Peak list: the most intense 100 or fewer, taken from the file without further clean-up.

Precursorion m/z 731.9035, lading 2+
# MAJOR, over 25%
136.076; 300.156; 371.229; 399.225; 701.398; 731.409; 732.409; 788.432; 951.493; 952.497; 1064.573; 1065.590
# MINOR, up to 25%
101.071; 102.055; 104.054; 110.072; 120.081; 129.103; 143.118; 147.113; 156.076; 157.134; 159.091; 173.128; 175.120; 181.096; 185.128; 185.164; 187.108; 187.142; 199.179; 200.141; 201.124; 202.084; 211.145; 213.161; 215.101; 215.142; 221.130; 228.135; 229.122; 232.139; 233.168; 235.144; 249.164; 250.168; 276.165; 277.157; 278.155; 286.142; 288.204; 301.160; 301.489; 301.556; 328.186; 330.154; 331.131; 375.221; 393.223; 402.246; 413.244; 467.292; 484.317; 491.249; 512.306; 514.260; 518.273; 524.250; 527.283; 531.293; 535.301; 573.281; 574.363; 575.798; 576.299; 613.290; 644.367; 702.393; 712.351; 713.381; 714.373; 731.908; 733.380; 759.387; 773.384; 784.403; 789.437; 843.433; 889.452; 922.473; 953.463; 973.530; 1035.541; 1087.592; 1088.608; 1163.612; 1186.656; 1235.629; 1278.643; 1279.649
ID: LADVLYSGLENIR, probability 99%
Formula: C65H107N17O21
Monoisotopic mass: 1461.7827 Da
Precursor mass error: +6.6 ppm
Cleavages seen: 11 of 12
Species: Homo sapiens
Identified fragments: 102.055 [immonium E]; 136.076 [immonium Y]; 157.134 [a2]; 175.120 [y1]; 185.128 [b2]; 185.164 [int VL-CO]; 200.141 [int NI-CO]; 213.161 [int VL]; 228.135 [int NI]; 277.157 [int LY]; 286.142 [int ADV]; 288.204 [y2]; 300.156 [b3]; 301.160 [b3 iso1]; 328.186 [int DVL]; 371.229 [a4]; 399.225 [b4]; 402.246 [y3]; 484.317 [a5]; 491.249 [int DVLY]; 512.306 [b5]; 514.260 [y4-NH3]; 531.293 [y4]; 644.367 [y5]; 701.398 [y6]; 788.432 [y7]; 789.437 [y7 iso1]; 951.493 [y8]; 952.497 [y8 iso1]; 1064.573 [y9]

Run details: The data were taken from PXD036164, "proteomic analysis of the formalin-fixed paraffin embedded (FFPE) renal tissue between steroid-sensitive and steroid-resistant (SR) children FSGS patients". The specimen is from Homo sapiens. FFPE sections deparaffinized (xylene, ethanol series), lysed/reduced/alkylated at 99°C, trypsin digested, C18 desalted; EASY-nLC 1200 C18 75 min gradient on Q Exactive HF-X, DDA, HCD. Conditions of this sample: material: kidney biopsy, formalin-fixed paraffin-embedded; clinical group: focal segmental glomerulosclerosis (children). Cleavage enzyme: trypsin. Fragmentation was carried out by HCD.